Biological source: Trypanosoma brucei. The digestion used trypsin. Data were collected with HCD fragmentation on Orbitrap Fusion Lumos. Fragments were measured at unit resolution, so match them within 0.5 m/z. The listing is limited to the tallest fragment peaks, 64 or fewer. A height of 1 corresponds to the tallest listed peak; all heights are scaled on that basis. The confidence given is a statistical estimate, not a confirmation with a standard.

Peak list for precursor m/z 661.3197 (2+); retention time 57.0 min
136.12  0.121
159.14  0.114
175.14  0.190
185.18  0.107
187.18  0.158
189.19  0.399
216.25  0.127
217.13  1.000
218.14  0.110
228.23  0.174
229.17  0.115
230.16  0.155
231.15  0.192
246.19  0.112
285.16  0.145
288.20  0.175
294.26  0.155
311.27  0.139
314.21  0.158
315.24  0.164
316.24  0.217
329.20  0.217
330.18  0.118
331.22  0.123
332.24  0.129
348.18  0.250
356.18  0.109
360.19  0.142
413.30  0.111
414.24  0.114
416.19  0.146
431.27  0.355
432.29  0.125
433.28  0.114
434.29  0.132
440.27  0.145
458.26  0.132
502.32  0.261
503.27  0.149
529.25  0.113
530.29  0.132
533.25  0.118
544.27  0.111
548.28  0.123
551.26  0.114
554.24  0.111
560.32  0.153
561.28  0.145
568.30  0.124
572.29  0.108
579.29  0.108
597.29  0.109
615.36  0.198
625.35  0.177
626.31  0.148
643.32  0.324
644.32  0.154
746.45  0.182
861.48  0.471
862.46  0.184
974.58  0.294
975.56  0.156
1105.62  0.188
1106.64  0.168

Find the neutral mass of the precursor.
1320.625 Da, obtained as 2 × (m/z − 1.00728).

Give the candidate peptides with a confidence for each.
SEMLDMIAHFK (firm, 99%)

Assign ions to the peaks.
294.26 (y2), 431.27 (y3), 502.32 (y4), 615.36 (y5), 746.45 (y6), 861.48 (y7), 974.58 (y8), 1105.62 (y9), 217.13 (b2), 348.18 (b3), 413.30 (y3-18), 414.24 (y3-17), 189.19 (a2), 432.29 (y3 iso1), 862.46 (y7 iso1), 975.56 (y8 iso1)

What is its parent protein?
Trichohyalin (Tb07.13M20.220, Q57YC0), residues 352 to 362.

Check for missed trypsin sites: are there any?
There are none.